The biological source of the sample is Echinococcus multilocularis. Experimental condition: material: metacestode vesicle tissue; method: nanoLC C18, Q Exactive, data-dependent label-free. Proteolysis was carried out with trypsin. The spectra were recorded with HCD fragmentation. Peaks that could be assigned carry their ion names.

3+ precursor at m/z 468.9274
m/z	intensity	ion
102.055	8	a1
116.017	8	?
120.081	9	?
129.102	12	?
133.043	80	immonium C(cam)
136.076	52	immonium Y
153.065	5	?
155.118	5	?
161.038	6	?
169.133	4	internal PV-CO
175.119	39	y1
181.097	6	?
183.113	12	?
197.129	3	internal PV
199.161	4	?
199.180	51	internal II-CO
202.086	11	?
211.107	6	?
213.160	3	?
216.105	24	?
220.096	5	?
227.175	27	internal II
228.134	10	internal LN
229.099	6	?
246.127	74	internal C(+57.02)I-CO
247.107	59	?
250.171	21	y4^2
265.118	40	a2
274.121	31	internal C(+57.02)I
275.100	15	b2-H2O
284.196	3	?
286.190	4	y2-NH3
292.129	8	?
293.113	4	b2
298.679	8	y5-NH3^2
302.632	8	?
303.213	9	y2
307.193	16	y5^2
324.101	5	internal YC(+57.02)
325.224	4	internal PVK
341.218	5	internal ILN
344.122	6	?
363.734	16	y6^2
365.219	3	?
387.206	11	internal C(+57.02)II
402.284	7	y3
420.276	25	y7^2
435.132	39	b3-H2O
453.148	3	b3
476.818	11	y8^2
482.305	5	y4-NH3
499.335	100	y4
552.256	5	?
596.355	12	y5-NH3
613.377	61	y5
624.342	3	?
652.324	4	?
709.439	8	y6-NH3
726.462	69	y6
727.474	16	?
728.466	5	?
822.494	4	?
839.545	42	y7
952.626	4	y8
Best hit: EYC(+57.02)IILNPVKR
Est. probability: 99%
Modifications: carbamidomethylation on C3
Precursor error: +0.6 ppm
Bonds covered: 9 of 10
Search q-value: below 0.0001
Measured neutral mass: 1403.760 Da
Residues whose order the peaks leave open: E1-Y2